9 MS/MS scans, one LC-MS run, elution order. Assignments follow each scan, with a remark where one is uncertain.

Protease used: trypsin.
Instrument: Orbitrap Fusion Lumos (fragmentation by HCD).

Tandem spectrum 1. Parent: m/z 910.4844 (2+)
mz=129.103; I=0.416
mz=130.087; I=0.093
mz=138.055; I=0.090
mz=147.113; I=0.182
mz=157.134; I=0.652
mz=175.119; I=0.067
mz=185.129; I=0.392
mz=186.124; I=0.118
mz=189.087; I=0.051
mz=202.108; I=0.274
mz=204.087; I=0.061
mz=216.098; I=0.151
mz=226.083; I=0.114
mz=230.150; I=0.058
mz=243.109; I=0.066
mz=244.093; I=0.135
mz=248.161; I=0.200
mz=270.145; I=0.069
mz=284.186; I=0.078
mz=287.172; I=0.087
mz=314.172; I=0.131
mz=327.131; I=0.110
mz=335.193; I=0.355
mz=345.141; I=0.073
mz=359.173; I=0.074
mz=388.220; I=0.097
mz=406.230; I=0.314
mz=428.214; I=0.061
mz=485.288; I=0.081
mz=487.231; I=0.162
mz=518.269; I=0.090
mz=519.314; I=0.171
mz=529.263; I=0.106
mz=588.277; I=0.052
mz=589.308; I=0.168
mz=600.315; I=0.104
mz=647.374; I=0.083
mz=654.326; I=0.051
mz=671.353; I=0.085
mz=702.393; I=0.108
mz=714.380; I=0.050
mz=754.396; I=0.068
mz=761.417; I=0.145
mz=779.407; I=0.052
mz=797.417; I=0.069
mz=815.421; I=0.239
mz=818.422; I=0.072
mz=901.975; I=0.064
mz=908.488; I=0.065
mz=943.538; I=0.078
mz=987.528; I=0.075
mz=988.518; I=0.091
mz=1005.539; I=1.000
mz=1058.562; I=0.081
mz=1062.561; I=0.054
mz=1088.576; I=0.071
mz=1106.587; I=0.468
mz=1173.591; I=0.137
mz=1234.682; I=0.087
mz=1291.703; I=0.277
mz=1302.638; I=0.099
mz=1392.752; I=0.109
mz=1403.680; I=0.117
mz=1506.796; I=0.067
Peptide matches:
1. AIENTGKTPFNQLASTK (prob. 0.99)
Calculated mass: 1818.9476 Da
Residues whose order the peaks leave open: A1-I2
Matched peaks: 129.103 y1-H2O; 130.087 y1-NH3; 147.113 y1; 157.134 a2; 185.129 b2; 186.124 internal GK; 189.087 internal ST; 216.098 internal NT; 226.083 internal EN-H2O; 230.150 y2-H2O; 243.109 internal NQ; 244.093 internal EN; 248.161 y2; 287.172 internal TGK; 314.172 b3; 327.131 internal ENT-H2O; 335.193 y3; 345.141 internal ENT; 359.173 internal PFN; 388.220 y4-H2O; 406.230 y4; 428.214 b4; 487.231 internal PFNQ; 519.314 y5; 529.263 b5; 600.315 internal PFNQL; 647.374 y6; 671.353 internal PFNQLA; 714.380 b7; 761.417 y7; 797.417 b8-H2O; 815.421 b8; 818.422 y15++; 901.975 prec-NH3++; 908.488 y8; 987.528 y9-H2O; 988.518 y9-NH3; 1005.539 y9; 1088.576 y10-H2O; 1106.587 y10; 1173.591 b11; 1234.682 y11; 1291.703 y12; 1392.752 y13; 1506.796 y14

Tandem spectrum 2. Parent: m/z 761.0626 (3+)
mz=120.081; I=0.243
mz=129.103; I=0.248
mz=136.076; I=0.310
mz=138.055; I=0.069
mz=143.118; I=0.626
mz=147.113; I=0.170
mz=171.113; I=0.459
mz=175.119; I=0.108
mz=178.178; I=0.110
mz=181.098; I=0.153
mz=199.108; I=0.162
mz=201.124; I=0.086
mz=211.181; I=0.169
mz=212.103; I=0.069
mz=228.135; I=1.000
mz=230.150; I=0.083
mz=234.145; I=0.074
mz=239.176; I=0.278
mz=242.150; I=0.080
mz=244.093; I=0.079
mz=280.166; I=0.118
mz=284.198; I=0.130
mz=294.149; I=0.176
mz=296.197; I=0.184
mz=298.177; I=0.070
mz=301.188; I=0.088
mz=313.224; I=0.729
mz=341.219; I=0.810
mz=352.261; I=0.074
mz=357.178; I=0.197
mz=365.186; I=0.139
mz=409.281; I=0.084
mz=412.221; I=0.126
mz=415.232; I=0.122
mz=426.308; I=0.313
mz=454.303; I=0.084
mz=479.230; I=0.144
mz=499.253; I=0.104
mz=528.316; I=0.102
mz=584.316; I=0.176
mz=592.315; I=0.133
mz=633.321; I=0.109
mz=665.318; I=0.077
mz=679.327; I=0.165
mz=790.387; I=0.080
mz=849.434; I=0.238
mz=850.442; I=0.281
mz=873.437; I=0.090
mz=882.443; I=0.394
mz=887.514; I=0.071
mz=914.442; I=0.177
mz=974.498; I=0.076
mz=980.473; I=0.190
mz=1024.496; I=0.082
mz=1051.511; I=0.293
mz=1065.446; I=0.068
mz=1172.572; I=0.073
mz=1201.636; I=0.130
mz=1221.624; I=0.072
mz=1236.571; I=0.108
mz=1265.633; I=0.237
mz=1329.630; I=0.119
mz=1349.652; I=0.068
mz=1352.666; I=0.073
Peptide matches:
1. GIGLIPTVNSPGHM[Oxidation]DAILNAM[Oxidation]K (prob. 0.90)
Calculated mass: 2280.1606 Da
Residues whose order the peaks leave open: G1-I2, P6-S10, P11-I17
Matched peaks: 129.103 y1-H2O; 143.118 a2; 147.113 y1; 171.113 b2; 228.135 b3; 230.150 y2-CH4SO; 280.166 internal PTV-H2O; 284.198 internal IGL; 294.149 y2; 298.177 internal PTV; 301.188 y3-CH4SO; 313.224 a4; 341.219 b4; 365.186 y3; 412.221 internal PTVN; 415.232 y4-CH4SO; 426.308 a5; 454.303 b5; 479.230 y4; 499.253 internal PTVNS; 528.316 y5-CH4SO; 592.315 y5; 633.321 y12-CH4SO++; 665.318 y12++; 882.443 y17-CH4SO++; 914.442 y17++; 974.498 y9-CH4SO; 1265.633 y12-CH4SO; 1329.630 y12; 1352.666 y13-CH4SO

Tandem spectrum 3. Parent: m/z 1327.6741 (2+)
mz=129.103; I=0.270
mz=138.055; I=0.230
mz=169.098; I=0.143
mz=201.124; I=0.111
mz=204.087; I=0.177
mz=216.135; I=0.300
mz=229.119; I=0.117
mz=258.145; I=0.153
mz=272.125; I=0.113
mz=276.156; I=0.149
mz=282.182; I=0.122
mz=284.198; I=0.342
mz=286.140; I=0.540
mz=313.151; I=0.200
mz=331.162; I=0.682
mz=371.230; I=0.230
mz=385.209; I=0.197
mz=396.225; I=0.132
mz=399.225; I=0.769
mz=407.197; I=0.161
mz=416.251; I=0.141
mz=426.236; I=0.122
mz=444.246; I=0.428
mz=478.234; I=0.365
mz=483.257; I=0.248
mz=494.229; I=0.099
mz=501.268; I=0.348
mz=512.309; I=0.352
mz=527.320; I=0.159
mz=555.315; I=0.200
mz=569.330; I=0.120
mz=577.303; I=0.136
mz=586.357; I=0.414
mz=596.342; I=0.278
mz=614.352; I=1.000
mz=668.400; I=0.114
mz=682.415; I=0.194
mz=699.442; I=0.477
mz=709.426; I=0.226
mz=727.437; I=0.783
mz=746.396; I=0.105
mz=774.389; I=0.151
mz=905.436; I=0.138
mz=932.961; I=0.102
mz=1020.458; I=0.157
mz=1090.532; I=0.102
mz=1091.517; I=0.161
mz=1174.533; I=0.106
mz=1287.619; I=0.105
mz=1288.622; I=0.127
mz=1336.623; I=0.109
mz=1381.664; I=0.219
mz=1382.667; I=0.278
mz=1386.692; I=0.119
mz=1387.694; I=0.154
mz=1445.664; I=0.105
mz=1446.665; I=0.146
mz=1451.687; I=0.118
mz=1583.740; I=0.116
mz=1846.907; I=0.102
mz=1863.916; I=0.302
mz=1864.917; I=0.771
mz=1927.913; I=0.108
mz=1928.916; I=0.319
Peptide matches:
1. SKDIGLIPAINSPGHM[Oxidation]DAMLVAMEK (prob. 0.65)
2. SKDIGLIPAINSPGHMDAM[Oxidation]LVAMEK (prob. 0.20)
These differ only in where the modification sits.
Matched peaks (top candidate): 129.103 y1-H2O; 216.135 b2; 258.145 y2-H2O; 276.156 y2; 282.182 internal IPA; 284.198 internal IGL; 286.140 internal DIG; 313.151 b3-H2O; 331.162 b3; 396.225 internal PAIN; 399.225 internal DIGL; 407.197 y3; 416.251 a4; 426.236 b4-H2O; 444.246 b4; 478.234 y4; 483.257 b5-H2O; 501.268 b5; 577.303 y5; 586.357 a6; 596.342 b6-H2O; 614.352 b6; 699.442 a7; 709.426 b7-H2O; 727.437 b7; 1090.532 y10-CH4SO; 1381.664 y13-CH4SO; 1382.667 y13-CH4SO isotope; 1445.664 y13; 1446.665 y13 isotope; 1863.916 y18-CH4SO; 1927.913 y18

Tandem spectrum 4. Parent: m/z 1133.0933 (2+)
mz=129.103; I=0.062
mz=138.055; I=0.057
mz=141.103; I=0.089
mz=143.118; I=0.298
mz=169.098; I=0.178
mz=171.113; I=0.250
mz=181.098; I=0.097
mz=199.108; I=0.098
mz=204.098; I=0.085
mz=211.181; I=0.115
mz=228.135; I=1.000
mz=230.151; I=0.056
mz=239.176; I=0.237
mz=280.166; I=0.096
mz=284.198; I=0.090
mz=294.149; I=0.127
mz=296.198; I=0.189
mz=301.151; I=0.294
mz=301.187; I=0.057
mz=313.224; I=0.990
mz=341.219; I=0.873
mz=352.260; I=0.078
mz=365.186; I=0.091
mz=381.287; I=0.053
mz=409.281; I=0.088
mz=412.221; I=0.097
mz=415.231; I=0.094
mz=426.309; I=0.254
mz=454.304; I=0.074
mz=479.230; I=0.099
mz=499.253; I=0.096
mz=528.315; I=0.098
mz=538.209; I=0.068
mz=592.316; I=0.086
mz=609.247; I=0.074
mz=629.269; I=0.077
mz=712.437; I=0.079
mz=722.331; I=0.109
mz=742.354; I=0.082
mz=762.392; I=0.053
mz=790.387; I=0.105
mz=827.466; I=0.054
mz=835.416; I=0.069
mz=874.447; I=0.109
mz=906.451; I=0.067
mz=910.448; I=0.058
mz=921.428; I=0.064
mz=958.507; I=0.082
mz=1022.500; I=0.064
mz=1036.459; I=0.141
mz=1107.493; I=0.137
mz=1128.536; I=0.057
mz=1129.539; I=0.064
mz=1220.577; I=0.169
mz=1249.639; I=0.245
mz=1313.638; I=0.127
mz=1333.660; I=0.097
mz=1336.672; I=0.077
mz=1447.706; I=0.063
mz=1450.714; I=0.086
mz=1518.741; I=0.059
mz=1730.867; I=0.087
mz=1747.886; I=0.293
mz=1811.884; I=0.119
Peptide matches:
1. GIGLIPTVNSPGHMDAILNAM[Oxidation]K (prob. 0.90)
Calculated mass: 2264.1657 Da
Residues whose order the peaks leave open: G1-I2, P6-S10, P11-H13, M14-I17, M21-K22
Matched peaks: 129.103 y1-H2O; 143.118 a2; 171.113 b2; 228.135 b3; 230.151 y2-CH4SO; 284.198 internal IGL; 294.149 y2; 301.151 internal VNS; 301.187 y3-CH4SO; 313.224 a4; 341.219 b4; 365.186 y3; 412.221 internal PTVN; 415.231 y4-CH4SO; 426.309 a5; 454.304 b5; 479.230 y4; 499.253 internal PTVNS; 528.315 y5-CH4SO; 538.209 internal PGHMD; 592.316 y5; 609.247 internal PGHMDA; 712.437 y7-CH4SO; 827.466 y8-CH4SO; 874.447 y17-CH4SO++; 906.451 y17++; 958.507 y9-CH4SO; 1022.500 y9; 1249.639 y12-CH4SO; 1313.638 y12; 1336.672 y13-CH4SO; 1450.714 y14-CH4SO; 1747.886 y17-CH4SO; 1811.884 y17

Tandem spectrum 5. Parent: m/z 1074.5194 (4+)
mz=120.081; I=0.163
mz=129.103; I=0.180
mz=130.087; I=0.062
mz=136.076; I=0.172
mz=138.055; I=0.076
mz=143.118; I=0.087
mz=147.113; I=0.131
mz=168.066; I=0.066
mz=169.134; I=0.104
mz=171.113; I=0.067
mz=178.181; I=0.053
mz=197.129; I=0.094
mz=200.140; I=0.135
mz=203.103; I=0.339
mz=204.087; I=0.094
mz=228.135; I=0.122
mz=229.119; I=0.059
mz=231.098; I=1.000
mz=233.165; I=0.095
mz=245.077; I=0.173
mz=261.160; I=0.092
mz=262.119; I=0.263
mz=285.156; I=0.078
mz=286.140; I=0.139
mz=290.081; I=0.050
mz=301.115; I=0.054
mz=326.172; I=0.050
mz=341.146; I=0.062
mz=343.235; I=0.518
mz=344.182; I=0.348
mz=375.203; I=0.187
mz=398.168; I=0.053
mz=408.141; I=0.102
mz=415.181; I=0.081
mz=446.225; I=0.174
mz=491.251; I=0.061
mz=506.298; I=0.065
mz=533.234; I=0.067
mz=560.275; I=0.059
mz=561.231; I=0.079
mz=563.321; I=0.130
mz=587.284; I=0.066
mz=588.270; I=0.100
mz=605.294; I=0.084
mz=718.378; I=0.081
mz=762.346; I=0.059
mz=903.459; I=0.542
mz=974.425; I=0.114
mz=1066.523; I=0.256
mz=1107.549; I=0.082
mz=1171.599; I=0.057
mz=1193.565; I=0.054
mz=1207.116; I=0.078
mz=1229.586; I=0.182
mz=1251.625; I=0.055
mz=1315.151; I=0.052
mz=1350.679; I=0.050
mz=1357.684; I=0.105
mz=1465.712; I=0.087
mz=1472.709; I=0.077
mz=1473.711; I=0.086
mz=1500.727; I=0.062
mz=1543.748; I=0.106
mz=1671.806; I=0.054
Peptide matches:
1. TEIFNIGLDEYANDATDAKGWSVLQADKYYPNEGYPVK (prob. 0.99)
Calculated mass: 4294.0382 Da
Residues whose order the peaks leave open: T1-E2, G7-Y11, A12-D14, T16-D17, G20-L24, P31-E33, P36-V37
Matched peaks: 120.081 F immonium; 129.103 y1-H2O; 130.087 y1-NH3; 136.076 Y immonium; 143.118 internal IG-CO; 147.113 y1; 169.134 internal PV-CO; 171.113 internal IG; 197.129 internal PV; 200.140 internal AK; 203.103 a2; 228.135 internal NI; 229.119 internal LD; 231.098 b2; 233.165 internal IF-CO; 245.077 internal DE; 261.160 internal IF; 262.119 internal FN; 285.156 internal NIG; 286.140 internal GLD; 301.115 internal AND; 326.172 b3-H2O; 341.146 internal PNE; 343.235 y3; 344.182 b3; 375.203 internal IFN; 398.168 internal PNEG; 408.141 internal DEY; 415.181 internal GLDE; 491.251 b4; 506.298 y4; 561.231 internal PNEGY; 563.321 y5; 587.284 b5-H2O; 588.270 b5-NH3; 605.294 b5; 718.378 b6; 903.459 y8; 1066.523 y9; 1107.549 y19++; 1171.599 y20++; 1207.116 y21++; 1229.586 y10; 1315.151 y23++; 1350.679 y24++; 1357.684 y11; 1472.709 y12; 1473.711 y12 isotope; 1500.727 y27++; 1543.748 y13; 1671.806 y14

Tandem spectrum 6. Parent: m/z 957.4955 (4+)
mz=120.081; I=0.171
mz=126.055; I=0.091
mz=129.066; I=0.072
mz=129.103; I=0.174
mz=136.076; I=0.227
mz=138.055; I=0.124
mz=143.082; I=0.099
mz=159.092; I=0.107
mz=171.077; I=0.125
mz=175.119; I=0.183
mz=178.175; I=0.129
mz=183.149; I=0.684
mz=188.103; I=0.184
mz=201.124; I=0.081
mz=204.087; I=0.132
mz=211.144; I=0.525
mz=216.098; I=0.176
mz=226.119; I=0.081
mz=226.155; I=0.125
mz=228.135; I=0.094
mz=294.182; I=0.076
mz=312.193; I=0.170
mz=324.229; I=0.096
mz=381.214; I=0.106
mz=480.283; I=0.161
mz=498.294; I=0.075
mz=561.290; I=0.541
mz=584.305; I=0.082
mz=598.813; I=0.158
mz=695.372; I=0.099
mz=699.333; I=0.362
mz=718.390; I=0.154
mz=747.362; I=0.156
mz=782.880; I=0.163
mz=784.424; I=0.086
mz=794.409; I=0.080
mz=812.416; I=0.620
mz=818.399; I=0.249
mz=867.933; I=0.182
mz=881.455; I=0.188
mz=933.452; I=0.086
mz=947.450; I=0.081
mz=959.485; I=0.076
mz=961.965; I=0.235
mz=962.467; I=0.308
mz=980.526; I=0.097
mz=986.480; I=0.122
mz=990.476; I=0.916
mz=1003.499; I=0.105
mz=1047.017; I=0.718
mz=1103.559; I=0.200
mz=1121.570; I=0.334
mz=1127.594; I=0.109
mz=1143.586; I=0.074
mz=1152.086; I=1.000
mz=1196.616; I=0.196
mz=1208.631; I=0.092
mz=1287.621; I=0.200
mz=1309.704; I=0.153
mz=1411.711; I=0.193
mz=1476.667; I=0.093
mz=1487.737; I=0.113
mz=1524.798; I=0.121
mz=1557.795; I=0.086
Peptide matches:
1. NTPITSVPKTEGADIPIIGGMVAAWADTPSARYSPSR (prob. 0.90)
Calculated mass: 3825.9360 Da
Residues whose order the peaks leave open: N1-T2, P3-V7, P8-D14, W25-D27, T28-S36
Matched peaks: 129.066 internal GA; 136.076 Y immonium; 143.082 internal AA; 159.092 W immonium; 175.119 y1; 183.149 internal PI-CO; 188.103 a2; 211.144 internal PI; 216.098 b2; 226.155 internal PK; 228.135 internal IGG; 294.182 internal TPI-H2O; 312.193 internal TPI; 324.229 internal IPI; 498.294 internal PITSV; 561.290 y10++; 584.305 internal PKTEGA; 695.372 b7-H2O; 747.362 y13++; 782.880 y14++; 818.399 y15++; 867.933 y16++; 933.452 y17++; 961.965 y18++; 962.467 y18++ isotope; 990.476 y19++; 1003.499 y9-NH3; 1047.017 y20++; 1103.559 y21++; 1121.570 y10; 1152.086 y22++; 1208.631 y23++; 1411.711 b14; 1487.737 b30-NH3++; 1524.798 b15; 1557.795 y30++

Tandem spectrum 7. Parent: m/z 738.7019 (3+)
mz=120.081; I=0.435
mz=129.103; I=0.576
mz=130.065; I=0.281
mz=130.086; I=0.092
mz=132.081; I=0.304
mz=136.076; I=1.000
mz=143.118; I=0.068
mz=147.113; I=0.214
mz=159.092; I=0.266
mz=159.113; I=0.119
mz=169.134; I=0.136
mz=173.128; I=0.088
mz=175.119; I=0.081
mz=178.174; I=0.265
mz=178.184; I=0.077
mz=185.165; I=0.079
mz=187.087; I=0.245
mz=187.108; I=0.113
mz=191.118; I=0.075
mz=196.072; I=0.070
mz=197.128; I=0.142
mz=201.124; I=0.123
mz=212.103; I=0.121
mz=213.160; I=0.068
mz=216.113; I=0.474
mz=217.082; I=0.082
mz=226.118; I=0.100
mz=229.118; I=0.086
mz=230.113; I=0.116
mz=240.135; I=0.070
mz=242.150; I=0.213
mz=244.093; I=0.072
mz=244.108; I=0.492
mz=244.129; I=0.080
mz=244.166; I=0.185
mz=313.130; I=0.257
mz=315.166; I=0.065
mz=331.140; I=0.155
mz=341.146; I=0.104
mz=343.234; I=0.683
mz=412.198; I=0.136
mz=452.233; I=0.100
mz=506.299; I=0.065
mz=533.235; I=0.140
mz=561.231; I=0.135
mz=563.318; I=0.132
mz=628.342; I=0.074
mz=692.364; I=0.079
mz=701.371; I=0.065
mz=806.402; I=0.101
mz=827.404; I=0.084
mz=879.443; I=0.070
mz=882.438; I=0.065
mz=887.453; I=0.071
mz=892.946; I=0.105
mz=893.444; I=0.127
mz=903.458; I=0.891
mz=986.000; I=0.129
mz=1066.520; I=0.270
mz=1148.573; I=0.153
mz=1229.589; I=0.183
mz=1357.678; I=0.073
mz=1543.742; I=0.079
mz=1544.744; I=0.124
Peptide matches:
1. GWSVLQADKYYPNEGYPVK (prob. 0.99)
Calculated mass: 2213.0793 Da
Residues whose order the peaks leave open: G1-W2, L5-Q6, A7-D8, P17-V18
Matched peaks: 129.103 y1-H2O; 130.086 y1-NH3; 136.076 Y immonium; 147.113 y1; 159.092 W immonium; 159.113 internal SV-CO; 169.134 internal PV-CO; 185.165 internal VL-CO; 187.108 internal SV; 197.128 internal PV; 212.103 internal PN; 213.160 internal VL; 216.113 a2; 242.150 internal LQ; 244.093 internal NE; 244.108 b2; 244.129 internal DK; 313.130 b3-H2O; 315.166 internal ADK; 331.140 b3; 341.146 internal PNE; 343.234 y3; 412.198 b4-H2O; 452.233 y8++; 506.299 y4; 561.231 internal PNEGY; 563.318 y5; 692.364 y6; 806.402 y7; 827.404 y14-H2O++; 892.946 y15++; 893.444 y15++ isotope; 903.458 y8; 986.000 y17++; 1066.520 y9; 1148.573 b10; 1229.589 y10; 1357.678 y11; 1543.742 y13; 1544.744 y13 isotope

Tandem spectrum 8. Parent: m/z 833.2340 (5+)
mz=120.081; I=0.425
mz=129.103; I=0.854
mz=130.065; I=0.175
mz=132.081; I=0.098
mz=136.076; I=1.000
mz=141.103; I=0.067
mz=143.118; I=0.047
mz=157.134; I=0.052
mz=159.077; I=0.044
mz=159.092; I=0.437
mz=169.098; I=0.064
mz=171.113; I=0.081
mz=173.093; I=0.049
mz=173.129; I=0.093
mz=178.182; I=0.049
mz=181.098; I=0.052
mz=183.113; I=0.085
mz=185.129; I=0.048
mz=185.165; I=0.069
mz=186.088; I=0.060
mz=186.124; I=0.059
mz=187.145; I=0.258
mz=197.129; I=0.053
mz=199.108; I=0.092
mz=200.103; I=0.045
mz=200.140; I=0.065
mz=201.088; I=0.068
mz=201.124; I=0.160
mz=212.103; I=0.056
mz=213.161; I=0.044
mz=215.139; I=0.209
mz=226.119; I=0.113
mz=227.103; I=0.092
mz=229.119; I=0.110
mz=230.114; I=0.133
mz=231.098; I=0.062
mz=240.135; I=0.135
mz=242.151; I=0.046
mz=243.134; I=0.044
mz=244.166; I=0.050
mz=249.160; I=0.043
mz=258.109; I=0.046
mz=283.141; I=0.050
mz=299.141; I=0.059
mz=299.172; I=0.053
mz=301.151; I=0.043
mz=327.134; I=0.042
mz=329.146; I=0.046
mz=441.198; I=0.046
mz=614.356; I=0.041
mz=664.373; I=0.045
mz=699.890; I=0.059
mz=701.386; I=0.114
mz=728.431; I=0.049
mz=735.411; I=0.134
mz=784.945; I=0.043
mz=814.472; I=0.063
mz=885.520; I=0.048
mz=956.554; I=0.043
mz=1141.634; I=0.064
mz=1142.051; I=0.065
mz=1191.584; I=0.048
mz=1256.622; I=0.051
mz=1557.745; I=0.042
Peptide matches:
1. TLVNSVVAQEAVTQIVEVGTMVTHVGDENGQAAIAEEKPK (prob. 0.60)
Matched peaks: 129.103 y1-H2O; 187.145 a2; 197.129 b2-H2O; 215.139 b2; 242.151 y4-H2O++; 244.166 y2; 614.356 b6; 701.386 y6; 814.472 y7; 885.520 y8; 956.554 y9; 1141.634 y11

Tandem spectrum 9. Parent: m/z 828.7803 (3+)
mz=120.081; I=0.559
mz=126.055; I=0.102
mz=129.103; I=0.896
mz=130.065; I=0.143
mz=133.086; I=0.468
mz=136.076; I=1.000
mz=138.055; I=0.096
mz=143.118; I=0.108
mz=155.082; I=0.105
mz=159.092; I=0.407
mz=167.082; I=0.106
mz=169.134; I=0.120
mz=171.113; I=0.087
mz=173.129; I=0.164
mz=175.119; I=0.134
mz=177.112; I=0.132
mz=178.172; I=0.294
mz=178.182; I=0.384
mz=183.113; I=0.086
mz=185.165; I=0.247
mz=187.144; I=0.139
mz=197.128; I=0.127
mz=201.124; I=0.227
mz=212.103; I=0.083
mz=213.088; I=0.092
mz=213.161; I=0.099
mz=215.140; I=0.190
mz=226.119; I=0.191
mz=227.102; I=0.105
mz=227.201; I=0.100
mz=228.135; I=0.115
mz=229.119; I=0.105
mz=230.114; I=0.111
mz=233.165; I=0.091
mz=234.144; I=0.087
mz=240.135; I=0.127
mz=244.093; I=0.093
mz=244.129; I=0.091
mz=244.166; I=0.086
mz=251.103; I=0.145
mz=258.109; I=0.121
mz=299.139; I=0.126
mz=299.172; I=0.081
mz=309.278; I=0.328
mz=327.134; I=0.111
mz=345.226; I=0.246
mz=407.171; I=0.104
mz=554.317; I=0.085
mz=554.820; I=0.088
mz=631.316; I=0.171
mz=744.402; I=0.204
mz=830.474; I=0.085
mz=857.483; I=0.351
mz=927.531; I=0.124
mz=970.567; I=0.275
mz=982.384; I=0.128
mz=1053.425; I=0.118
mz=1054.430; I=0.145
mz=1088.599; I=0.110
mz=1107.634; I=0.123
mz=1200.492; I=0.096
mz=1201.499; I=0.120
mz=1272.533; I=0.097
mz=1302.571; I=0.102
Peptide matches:
1. IVDKASELGYSDVHLLLGNDGLR (prob. 0.90)
Calculated mass: 2483.3020 Da
Residues whose order the peaks leave open: I1-V2, D3-V13, G18-D20, G21-L22
Matched peaks: 136.076 Y immonium; 175.119 y1; 185.165 a2; 213.161 b2; 345.226 y3; 554.317 y10++; 554.820 y10++ isotope; 631.316 y6; 744.402 y7; 857.483 y8; 970.567 y9; 1107.634 y10